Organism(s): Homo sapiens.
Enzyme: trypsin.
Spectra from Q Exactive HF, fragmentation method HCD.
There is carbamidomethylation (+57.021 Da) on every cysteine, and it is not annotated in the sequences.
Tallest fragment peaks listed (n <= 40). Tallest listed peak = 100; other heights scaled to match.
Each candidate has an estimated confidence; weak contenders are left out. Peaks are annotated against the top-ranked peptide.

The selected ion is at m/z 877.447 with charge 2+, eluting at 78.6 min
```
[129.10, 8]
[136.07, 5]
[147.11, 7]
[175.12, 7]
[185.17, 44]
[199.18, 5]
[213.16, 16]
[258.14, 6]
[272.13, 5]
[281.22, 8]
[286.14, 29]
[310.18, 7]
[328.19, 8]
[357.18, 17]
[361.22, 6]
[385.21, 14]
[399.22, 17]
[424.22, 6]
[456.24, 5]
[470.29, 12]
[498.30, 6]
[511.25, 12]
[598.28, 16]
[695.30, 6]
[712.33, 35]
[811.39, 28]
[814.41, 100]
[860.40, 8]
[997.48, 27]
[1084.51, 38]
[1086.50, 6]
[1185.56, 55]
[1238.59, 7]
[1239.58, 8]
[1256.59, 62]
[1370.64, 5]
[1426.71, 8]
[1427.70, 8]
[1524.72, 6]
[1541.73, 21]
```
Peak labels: y1 147.11, y2 310.18, y3 424.22, y4 511.25, y5 598.28, y6 712.33, y7 811.39, y8 997.48, y9 1084.51, y10 1185.56, y11 1256.59, y13 1426.71, y14 1541.73, b2 213.16, b3 328.19, b4 385.21, b5 498.30, y1-H2O 129.10, y6-NH3 695.30, y11-H2O 1238.59, y11-NH3 1239.58, a2 185.17, internal VDG 272.13, internal DGL 286.14, internal DGLA 357.18, immonium Y 136.07
Peptide call: LVDGLATSWVNSSNYK 99%
Molecular formula: C78H120N20O26 | Monoisotopic mass: 1752.8683 Da | Source protein: CLIP-associating protein 1 (CLASP1, Q7Z460) | Precursor neutral mass: 1752.879 Da | Order not shown by the fragments: L1-V2